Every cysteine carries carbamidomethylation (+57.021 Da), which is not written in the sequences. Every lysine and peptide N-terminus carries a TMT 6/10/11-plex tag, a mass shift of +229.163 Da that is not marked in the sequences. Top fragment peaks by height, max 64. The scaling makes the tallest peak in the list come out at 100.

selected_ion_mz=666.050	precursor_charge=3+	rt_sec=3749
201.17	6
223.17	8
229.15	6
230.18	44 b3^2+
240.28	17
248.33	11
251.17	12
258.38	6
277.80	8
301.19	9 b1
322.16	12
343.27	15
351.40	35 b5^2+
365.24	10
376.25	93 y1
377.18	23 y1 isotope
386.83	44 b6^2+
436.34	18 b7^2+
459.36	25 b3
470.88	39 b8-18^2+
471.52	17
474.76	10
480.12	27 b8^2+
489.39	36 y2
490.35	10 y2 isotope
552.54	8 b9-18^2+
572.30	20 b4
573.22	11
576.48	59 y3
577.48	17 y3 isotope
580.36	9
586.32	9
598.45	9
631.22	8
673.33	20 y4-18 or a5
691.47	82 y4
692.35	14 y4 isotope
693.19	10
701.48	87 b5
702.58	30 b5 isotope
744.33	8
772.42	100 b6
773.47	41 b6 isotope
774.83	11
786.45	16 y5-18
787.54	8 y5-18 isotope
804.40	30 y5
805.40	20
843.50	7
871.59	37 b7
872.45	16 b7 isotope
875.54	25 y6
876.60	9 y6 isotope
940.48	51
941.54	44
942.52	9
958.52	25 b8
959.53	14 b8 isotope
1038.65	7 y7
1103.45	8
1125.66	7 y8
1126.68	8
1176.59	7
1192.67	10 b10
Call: AASLEAVSYAIDSLK
Chance of being right: 99%
Modifications: only the fixed ones | Calculated mass: 1995.1294 Da | Bond coverage: 13 of 14 | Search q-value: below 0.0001 | From protein: Molybdopterin synthase catalytic subunit (Mocs2, Q9Z223) | Protein's organism: Mus musculus

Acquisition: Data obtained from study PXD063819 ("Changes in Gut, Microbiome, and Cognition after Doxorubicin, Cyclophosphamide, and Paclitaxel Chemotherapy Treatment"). In terms of species, the sample is from Mus musculus. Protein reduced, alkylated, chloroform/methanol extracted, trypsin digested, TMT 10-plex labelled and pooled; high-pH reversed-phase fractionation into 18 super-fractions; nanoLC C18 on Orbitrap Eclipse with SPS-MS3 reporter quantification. The protease here was trypsin. Spectrometer: Orbitrap Eclipse. Fragment tolerance: 0.5 m/z.